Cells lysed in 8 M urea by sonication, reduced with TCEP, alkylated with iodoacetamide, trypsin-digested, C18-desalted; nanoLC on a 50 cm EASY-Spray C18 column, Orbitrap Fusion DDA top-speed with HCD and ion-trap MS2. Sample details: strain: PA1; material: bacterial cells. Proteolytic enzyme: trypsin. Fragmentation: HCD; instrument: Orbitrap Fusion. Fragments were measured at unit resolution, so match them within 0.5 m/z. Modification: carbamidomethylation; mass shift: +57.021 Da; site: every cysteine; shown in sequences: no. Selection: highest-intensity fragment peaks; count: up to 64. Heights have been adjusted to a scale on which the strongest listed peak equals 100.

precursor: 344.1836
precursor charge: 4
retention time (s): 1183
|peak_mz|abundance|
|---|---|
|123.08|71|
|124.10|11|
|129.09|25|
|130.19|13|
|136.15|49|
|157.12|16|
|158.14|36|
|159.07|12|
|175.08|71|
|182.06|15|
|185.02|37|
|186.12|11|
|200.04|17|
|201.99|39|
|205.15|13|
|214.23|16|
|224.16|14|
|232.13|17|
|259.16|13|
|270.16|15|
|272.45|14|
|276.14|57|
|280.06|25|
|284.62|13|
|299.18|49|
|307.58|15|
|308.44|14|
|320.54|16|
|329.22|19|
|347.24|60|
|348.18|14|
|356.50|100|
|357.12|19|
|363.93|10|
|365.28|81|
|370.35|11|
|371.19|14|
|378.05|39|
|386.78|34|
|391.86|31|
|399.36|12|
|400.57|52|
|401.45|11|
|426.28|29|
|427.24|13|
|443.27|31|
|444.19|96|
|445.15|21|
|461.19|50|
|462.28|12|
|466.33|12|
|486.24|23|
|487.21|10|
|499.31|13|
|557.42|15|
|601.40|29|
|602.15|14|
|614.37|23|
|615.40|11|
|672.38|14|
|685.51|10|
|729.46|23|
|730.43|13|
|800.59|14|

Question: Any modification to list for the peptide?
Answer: No, there is none to report.

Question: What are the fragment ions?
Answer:
ion	m/z
y1	175.08
y2	276.14
y3	347.24
y4	461.19
b4	499.31
b5	614.37
b6	729.46
b6²⁺	365.28
b7	800.59
y1-H2O	157.12
y2-NH3	259.16
y3-H2O	329.22
y4 M+1	462.28
b5 M+1	615.40
b6 M+1	730.43

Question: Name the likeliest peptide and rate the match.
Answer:
- KDRVDDALNATR - 99%

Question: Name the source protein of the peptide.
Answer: Chaperonin GroEL (groEL, A0A1S1NYT7), residues 393 to 404 (not unique: other genes encoding it, 2).

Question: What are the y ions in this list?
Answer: y1, y2, y3 and y4.

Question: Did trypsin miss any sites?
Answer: Missed sites: 2, after K1 and R3.